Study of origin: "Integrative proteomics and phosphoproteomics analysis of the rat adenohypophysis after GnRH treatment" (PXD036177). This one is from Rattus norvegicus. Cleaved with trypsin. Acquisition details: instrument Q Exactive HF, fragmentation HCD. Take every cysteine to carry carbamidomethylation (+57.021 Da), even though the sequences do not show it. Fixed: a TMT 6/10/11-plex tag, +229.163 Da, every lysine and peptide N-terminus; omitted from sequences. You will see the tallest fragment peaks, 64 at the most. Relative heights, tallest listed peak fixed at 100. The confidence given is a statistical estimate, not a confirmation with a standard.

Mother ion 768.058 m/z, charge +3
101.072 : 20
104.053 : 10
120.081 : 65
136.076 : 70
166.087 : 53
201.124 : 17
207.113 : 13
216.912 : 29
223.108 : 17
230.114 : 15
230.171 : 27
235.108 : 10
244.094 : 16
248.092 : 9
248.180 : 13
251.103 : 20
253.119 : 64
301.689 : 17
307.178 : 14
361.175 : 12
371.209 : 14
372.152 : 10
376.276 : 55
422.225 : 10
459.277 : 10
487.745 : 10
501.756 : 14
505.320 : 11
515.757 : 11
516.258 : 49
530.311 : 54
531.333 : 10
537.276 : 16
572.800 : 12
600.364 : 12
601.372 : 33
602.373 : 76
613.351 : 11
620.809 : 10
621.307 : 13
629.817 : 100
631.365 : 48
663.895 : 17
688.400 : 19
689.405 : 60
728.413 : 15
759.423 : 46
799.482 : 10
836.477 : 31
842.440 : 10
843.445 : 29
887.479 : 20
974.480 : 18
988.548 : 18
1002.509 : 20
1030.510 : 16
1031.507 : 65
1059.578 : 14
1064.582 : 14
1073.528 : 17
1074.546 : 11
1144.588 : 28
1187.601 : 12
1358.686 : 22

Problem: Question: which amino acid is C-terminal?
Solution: F, phenylalanine.

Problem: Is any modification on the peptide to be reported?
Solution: None to report.

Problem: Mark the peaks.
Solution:
m/z 166.087: y1 +F
m/z 253.119: y2 +S
m/z 459.277: b3 +ATG
m/z 530.311: b4 +A
m/z 631.365: b5 +T
m/z 759.423: b6 +Q
m/z 887.479: b7 +Q
m/z 1002.509: b8 +D
m/z 235.108: y2-H2O
m/z 613.351: b5-H2O
m/z 230.114: int TGA
m/z 372.152: int QQD
m/z 101.072: imm. Q
m/z 120.081: imm. F
m/z 136.076: imm. Y
m/z 230.171: whole tag

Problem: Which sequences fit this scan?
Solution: ATGATQQDANASSLLDIYSF
P(correct): 0.90
Also possible: none in contention

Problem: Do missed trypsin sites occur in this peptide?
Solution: No.